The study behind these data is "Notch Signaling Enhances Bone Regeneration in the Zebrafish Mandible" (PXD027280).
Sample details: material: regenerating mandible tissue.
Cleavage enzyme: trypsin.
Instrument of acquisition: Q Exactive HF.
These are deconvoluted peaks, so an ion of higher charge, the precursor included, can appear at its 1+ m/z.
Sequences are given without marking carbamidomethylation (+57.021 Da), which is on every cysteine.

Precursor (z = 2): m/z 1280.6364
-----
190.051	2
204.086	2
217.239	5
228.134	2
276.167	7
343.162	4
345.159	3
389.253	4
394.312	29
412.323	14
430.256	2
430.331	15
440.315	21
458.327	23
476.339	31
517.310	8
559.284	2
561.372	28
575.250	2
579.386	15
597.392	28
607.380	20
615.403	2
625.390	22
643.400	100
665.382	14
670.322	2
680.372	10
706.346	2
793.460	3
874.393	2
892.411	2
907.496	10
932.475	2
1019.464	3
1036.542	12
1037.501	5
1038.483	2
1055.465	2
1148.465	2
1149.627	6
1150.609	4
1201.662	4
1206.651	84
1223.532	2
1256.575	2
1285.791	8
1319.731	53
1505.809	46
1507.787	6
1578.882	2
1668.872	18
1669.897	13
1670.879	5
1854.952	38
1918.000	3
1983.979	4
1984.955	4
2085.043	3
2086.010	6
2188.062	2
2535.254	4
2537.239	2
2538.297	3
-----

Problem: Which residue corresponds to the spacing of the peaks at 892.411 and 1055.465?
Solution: Delta = 163.054; match: tyrosine (Y) (residue mass 163.063).

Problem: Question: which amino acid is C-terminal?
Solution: Arginine (R).

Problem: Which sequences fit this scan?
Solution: IGFGTTEGEYWLGLENLYQLTR (99%)

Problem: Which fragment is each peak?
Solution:
mz,ion
1206.65,y10
1319.73,y11
1505.81,y12
1854.95,y15
1668.87,y13
1036.54,y8
907.50,y7
680.37,y5
517.31,y4
276.17,y2
1149.63,y9
1983.98,y16
389.25,y3
793.46,y6
2085.04,y17
706.35,b7
559.28,b6-H2O
1223.53,b11-H2O
892.41,b9
1055.47,b10
874.39,b9-H2O
228.13,internal-NL